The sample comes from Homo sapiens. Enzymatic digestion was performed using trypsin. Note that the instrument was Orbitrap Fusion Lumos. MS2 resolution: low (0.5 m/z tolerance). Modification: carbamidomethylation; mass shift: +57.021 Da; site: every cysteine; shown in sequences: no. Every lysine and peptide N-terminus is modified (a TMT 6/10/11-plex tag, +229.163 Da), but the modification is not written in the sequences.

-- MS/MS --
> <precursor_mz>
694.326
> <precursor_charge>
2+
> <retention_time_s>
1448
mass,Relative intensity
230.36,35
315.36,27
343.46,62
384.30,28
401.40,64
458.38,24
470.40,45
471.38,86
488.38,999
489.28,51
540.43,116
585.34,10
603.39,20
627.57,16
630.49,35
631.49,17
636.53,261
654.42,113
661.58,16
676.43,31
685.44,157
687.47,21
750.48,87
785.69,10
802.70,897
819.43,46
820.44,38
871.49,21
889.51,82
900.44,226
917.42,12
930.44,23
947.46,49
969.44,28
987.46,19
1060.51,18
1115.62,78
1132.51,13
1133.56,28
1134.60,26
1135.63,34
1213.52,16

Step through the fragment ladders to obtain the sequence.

The precursor m/z of 694.326 at charge 2+ translates to a neutral mass of 1386.637 Da.

y ladder, read from the C-terminal end, beginning with water plus a proton (19.018):
y? 401.40: +382.38 = unidentified residues
y? 488.38: +86.98 = S
y? 603.39: +115.01 = D
y? 750.48: +147.09 = F
Whole peptide (MH+) minus the last y ion: 637.16 = unidentified residues

b-ion ladder, read starting at the N-terminus, from a single proton (1.007):
b1 343.46: +342.45 = L/I with the terminal +229.16
b2 471.38: +127.92 = Q
b? 900.44: +429.06 = unidentified residues
b? 987.46: +87.02 = S
Subtract the last b ion from the whole peptide (MH+, less water): 382.17 = unidentified residues

From b 471.38, y 750.48 and the neutral mass: 166.79 = unidentified residues

Result: LQ<gap 166.79>FDS<gap 382.38>, incomplete where a mass is shown. Mass does not tell L from I, so L stands for either.

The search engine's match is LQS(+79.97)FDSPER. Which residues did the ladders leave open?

166.79 = S(+79.97) (calculated 166.998)
382.38 = PER (calculated 382.196)
Calculated mass 1386.638 Da; observed 1386.637 Da.

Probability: 0.99
Ions assigned: 488.38 (y4), 802.70 (b5-H3PO4), 900.44 (b5), 685.44 (precursor-H2O(2+)), 540.43 (b3-H3PO4), 750.48 (y6), 471.38 (b2), 889.51 (b6-H3PO4), 1115.62 (b8-H3PO4), 401.40 (y3), 343.46 (b1), 489.28 (y4 isotope), 947.46 (y8-H3PO4), 819.43 (y7-H3PO4), 470.40 (y4-H2O), 384.30 (y3-NH3), 969.44 (b6-H2O), 315.36 (a1), 687.47 (b4-H3PO4), 603.39 (y5), 987.46 (b6), 585.34 (y5-H2O)